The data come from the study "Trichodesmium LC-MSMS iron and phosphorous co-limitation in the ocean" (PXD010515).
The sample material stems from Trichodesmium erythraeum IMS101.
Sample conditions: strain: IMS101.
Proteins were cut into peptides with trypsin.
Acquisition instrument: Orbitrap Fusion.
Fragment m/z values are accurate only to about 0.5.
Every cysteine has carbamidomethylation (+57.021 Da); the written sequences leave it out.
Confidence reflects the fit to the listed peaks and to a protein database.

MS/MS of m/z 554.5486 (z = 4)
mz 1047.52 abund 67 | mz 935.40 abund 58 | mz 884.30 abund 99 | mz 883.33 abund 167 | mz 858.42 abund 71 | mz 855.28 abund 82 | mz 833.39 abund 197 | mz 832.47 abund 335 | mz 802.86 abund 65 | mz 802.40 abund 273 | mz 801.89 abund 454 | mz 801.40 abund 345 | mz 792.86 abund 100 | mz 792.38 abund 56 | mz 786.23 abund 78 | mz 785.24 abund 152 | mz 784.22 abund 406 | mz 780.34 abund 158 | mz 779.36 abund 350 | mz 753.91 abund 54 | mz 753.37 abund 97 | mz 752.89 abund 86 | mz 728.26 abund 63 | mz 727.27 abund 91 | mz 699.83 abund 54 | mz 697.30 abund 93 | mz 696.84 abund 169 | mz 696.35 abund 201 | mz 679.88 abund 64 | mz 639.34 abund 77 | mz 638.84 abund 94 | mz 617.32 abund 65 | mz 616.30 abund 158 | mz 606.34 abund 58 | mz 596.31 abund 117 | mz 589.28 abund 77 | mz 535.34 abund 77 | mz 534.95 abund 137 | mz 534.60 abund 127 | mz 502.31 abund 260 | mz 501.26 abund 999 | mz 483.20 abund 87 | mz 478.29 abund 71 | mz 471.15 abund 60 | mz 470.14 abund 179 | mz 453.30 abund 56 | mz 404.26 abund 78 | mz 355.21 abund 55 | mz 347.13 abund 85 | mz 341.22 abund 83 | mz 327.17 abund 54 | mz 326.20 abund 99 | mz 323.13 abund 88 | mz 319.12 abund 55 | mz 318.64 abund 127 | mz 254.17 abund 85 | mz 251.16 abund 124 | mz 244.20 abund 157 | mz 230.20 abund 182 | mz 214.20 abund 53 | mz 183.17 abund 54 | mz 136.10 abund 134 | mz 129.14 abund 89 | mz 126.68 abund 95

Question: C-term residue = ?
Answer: K = lysine.

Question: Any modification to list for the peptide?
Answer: Yes, list acetylation on the N-terminus.

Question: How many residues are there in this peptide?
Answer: Peptide length = 19 residues.

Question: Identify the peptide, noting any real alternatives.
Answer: [+42.0106]-TQTQIPLDTQSKPEKPHPK
Reliability: 0.99

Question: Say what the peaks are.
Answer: 244.20 is y2, 478.29 is y4, 606.34 is y5, 832.47 is y7, 1047.52 is y9, 638.84 is y11^2, 696.35 is y12^2, 753.37 is y13^2, 801.89 is y14^2, 534.95 is y14^3, 501.26 is b4, 129.14 is y1-H2O, 589.28 is y5-NH3, 254.17 is b2-H2O, 355.21 is b3-H2O, 483.20 is b4-H2O, 596.31 is b5-H2O, 502.31 is b4 iso1, 833.39 is y7 iso1

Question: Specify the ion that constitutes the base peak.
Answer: The signal at m/z 501.26 is annotated b4: the first 4 residues (TQTQ), charge 1+.